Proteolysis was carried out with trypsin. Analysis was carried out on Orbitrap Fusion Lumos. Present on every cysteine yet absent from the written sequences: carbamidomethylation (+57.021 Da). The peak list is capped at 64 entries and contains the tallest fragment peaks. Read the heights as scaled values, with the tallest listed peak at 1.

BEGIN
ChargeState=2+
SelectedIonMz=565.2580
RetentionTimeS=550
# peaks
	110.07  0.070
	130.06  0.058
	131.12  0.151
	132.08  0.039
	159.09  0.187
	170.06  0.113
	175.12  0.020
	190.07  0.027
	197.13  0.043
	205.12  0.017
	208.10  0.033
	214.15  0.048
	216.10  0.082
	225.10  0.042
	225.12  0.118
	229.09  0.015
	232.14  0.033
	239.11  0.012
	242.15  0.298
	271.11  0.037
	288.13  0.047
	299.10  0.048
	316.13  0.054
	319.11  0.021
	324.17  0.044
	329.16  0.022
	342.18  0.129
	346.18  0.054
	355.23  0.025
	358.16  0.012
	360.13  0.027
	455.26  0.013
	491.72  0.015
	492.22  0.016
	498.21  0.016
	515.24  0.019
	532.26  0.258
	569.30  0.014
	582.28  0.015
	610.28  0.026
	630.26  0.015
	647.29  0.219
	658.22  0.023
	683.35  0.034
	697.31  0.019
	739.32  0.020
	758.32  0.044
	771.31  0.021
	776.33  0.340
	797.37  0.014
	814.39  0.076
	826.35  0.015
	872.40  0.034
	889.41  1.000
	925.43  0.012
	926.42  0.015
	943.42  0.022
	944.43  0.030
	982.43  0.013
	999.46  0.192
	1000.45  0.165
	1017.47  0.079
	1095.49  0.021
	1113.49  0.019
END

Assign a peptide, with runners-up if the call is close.
* WEMNNIHSV (0.99)

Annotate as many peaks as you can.
y2 205.12
y3 342.18
y4 455.26
y5 569.30
y6 683.35
y7 814.39
y8 943.42
b2 316.13
y3-H2O 324.17
b5-NH3 658.22
b6-NH3 771.31
b8-NH3++ 498.21
a2 288.13
immonium H 110.07
immonium W 159.09

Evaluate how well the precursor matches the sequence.
Calculated m/z: 565.2584; error: -0.7 ppm.

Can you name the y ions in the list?
y2, y3, y4, y5, y6, y7 and y8.